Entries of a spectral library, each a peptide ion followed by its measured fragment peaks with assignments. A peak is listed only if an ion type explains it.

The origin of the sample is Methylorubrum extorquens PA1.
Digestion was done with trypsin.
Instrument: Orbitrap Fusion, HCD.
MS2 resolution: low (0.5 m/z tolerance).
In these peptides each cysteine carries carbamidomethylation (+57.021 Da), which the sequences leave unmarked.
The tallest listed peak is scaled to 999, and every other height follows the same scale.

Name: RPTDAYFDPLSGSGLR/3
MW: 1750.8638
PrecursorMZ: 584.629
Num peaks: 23
120.2 430 imm F
129.3 151 a1+
136.3 234 imm Y
175.2 94 y1+
217.0 340 y4++
393.6 417 y8++
432.3 156 y4+
470.2 153 b4+
484.0 103 b8++
489.4 370 y5+
490.3 96 y5+ iso1
524.8 97 y10++
541.3 207 b5+
576.3 994 y6+
577.4 138 y6+ iso1
689.5 310 y7+
704.4 528 b6+ or b13++
786.6 316 y8+
787.5 133 y8+ iso1
851.5 130 b7+
966.5 999 b8+
967.4 257 b8+ iso1
1048.7 136 y10+
Posterior probability: 99%

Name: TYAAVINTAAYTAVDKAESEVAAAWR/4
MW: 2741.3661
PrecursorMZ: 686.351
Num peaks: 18
136.1 230 imm Y
175.3 136 y1+
237.1 579 a2+
344.1 134 y2-NH3+
432.2 195 y3+
488.4 142 b5-H2O+
503.4 404 y4+
506.2 210 b5+
574.3 999 y5+
575.3 408 y5+ iso1
609.6 123 y11++
673.5 116 y6+
716.5 144 y13++ or b7-NH3+
752.1 192 y14++
802.5 175 y7+ or y15++
884.2 159 y16++
1062.9 169 y20++
1240.8 143 b12+
Posterior probability: 98%

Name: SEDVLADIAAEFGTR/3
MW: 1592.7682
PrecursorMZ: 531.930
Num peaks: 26
120.2 203 imm F
175.2 129 y1+
189.1 134 a2+
217.2 83 b2+
276.2 63 y2+
333.2 382 y3+
413.2 94 b4-H2O+ or b8-H2O++
431.3 175 b4+
480.3 957 y4+
481.2 140 y4+ iso1
544.3 179 b5+
545.2 65 b5+ iso1
582.5 60 y11++
609.3 599 y5+
610.3 85 y5+ iso1
615.4 230 b6+
631.4 65 b12++
680.4 999 y6+
681.4 281 y6+ iso1
712.4 76 b7-H2O+
730.3 434 b7+
731.3 184 b7+ iso1
751.4 681 y7+
752.3 118 y7+ iso1
843.5 203 b8+
1050.6 67 y10+
Posterior probability: 99%